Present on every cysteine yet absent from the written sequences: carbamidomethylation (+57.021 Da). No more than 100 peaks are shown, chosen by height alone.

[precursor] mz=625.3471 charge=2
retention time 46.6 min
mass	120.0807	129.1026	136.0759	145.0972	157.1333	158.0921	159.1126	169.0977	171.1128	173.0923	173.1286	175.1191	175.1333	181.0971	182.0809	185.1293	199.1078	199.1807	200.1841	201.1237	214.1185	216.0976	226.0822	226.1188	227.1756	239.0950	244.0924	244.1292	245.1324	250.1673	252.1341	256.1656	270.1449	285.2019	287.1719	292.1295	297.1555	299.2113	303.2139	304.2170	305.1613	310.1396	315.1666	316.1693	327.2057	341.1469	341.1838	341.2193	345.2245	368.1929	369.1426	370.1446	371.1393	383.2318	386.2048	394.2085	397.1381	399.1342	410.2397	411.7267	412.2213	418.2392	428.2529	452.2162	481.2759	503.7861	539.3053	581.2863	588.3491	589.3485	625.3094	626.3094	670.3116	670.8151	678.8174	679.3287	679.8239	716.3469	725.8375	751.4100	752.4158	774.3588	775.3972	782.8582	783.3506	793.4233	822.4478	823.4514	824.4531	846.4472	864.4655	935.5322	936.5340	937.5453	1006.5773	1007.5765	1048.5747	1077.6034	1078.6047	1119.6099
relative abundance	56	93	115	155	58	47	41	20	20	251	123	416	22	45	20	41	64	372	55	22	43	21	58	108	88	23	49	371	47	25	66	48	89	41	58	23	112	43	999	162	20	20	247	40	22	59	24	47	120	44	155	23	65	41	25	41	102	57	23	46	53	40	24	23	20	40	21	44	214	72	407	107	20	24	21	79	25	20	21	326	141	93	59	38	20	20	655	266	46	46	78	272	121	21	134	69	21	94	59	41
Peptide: TAAAIAYGLDKR (near certain)
Mods: none
Calculated monoisotopic mass: 1248.6826 Da
Precursor mass error: -2.4 ppm
Bonds covered: 9 of 11
Protein: Endoplasmic reticulum chaperone BiP (HSPA5, P11021)
Organism: Homo sapiens
Neutral mass: 1248.680 Da
Residues the ladder does not order: T1-A2, G8-L9
Identified fragments:
- y1, 175.12
- y2, 303.21
- y3, 418.24
- y5, 588.35
- y6, 751.41
- y7, 822.45
- y7++, 411.73
- y8, 935.53
- y9, 1006.58
- y9++, 503.79
- y10, 1077.60
- y10++, 539.31
- b2, 173.09
- b3, 244.13
- b4, 315.17
- b5, 428.25
- y1-NH3, 158.09
- y2-H2O, 285.20
- b3-H2O, 226.12
- b4-H2O, 297.16
- b5-H2O, 410.24
- b6-H2O, 481.28
- a2, 145.10
- a4, 287.17
- int. AI-CO, 157.13
- int. GL, 171.11
- int. AI, 185.13
- int. AAA, 214.12
- int. AAI, 256.17
- int. AYG, 292.13
- int. AAAI, 327.21
- imm. Y, 136.08
- b3 13C, 245.13
- y2 13C, 304.22
- b4 13C, 316.17
- y5 13C, 589.35
- y6 13C, 752.42
- y7 13C, 823.45
- y7 13C2, 824.45
- y8 13C, 936.53
- y8 13C2, 937.55
- y9 13C, 1007.58
- y10 13C, 1078.60

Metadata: Origin (species): Homo sapiens. Peptide fragmentation: HCD.